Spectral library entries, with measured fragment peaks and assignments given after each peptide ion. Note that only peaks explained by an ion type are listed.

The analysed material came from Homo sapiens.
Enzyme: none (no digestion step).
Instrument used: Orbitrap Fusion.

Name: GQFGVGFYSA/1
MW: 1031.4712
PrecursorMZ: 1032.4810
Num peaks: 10
186.09 100 b2+
333.16 49 b3+
340.15 27 y3+
390.18 68 b4+
461.25 30 a5+
472.22 45 b5-NH3+
489.25 20 b5+
528.26 17 b6-H2O+
546.27 31 b6+
675.33 37 b7-H2O+
Confidence: confident, 99%